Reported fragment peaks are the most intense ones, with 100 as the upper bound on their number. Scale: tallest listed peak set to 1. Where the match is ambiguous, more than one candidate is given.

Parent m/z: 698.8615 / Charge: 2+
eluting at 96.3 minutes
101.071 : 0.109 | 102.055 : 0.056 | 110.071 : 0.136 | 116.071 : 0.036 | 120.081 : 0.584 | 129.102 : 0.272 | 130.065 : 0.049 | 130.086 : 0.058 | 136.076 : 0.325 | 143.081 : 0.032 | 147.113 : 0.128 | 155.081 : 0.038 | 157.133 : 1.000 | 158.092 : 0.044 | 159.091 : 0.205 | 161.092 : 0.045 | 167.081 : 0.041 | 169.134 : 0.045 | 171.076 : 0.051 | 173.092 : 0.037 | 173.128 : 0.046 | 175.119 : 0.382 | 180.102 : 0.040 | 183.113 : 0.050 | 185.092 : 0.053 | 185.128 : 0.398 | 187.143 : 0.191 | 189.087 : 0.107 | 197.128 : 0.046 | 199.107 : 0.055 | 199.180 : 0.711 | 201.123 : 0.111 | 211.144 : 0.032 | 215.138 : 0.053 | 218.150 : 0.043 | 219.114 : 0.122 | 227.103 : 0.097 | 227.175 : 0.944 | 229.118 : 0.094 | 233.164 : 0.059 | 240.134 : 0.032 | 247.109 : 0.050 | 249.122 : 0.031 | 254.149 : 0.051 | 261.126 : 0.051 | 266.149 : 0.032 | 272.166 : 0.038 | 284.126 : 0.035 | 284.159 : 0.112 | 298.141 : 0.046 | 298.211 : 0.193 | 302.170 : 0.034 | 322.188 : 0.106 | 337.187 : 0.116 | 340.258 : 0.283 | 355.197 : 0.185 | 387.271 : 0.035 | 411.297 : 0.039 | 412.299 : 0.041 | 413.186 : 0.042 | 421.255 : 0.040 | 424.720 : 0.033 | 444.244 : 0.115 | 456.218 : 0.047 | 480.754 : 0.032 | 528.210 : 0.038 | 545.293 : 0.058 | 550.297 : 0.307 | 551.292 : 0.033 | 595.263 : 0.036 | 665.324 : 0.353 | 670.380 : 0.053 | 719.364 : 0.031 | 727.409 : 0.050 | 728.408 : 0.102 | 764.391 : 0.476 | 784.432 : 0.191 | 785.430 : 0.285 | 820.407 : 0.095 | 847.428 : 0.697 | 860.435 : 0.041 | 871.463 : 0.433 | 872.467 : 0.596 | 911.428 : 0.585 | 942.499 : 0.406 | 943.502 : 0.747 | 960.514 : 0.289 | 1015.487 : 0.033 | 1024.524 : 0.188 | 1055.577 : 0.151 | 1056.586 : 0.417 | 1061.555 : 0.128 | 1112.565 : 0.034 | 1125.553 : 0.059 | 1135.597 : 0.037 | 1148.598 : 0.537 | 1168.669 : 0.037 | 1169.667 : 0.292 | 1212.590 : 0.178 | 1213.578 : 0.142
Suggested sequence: AISTIM(+15.99)VDEVFR
Match confidence: 0.99
Modifications: oxidation on M6 | Error: +1.2 ppm | Explained intensity: 39% | Bonds covered: 9 of 11 | Observed mass: 1395.708 Da
Ions assigned:
imm(E)	102.055
imm(F)	120.081
a2	157.133
y1-NH3	158.092
y1	175.119
b2	185.128
b3-H2O	254.149
internal-IST-H2O	284.159
internal-IST	302.170
y2	322.188
b4-H2O	355.197
y3	421.255
y7^2+	456.218
y4	550.297
y5	665.324
y6	764.391
b8	847.428
y7	911.428
y8-CH4SO	960.514
y9-CH4SO	1061.555
y9	1125.553
y10-CH4SO	1148.598
y10	1212.590
Probable co-eluting peptide: LIILASGGPGELVR (2+), giving b2 227.175, b3 340.258, y3 387.271, y7 727.409, y8 784.432, y9 871.463, y10 942.499, y11 1055.577, y12 1168.669

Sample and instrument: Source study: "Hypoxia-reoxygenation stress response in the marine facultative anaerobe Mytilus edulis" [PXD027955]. Origin (species): Mytilus edulis. Conditions of this sample: material: digestive gland mitochondria; extract: phosphoprotein enrichment; treatment: normoxic control. Protein digestion was performed with trypsin. Acquisition instrument: Q Exactive.